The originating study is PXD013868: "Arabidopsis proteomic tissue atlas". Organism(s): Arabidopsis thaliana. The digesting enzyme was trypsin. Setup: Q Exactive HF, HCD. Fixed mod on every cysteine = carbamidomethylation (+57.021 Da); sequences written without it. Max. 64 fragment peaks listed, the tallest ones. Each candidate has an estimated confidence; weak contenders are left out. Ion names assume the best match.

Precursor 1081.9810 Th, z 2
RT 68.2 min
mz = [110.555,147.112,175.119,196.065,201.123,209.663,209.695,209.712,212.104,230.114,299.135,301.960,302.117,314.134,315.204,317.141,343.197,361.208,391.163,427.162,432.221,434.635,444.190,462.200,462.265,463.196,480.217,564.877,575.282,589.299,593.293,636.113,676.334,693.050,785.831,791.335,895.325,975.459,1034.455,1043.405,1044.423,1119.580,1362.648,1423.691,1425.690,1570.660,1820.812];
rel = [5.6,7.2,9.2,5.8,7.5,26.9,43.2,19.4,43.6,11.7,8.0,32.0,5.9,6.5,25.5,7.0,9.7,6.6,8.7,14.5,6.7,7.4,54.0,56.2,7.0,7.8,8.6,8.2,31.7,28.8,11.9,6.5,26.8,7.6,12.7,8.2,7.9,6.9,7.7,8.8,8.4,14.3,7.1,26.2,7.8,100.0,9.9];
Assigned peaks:
* 147.11 = y1
* 361.21 = y3
* 589.30 = y5
* 676.33 = y6
* 1570.66 = y14
* 785.83 = y14^2+
* 230.11 = b3
* 343.20 = b4
* 593.29 = b6
* 212.10 = b3-H2O
* 575.28 = b6-H2O
* 315.20 = a4
* 314.13 = internal-PTD
First choice: GTAISYPTDSSEYDSPMVDK (prob. 0.90)
PTMs: none; Elemental formula: C92H139N21O37S; Monoisotopic mass: 2161.9361 Da; Precursor error: +5.2 ppm; Bonds covered: 7 of 19; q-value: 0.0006; Observed mass: 2161.947 Da; Order not shown by the fragments: G1-A3, S5-Y6, P7-D14, P16-M17, V18-D19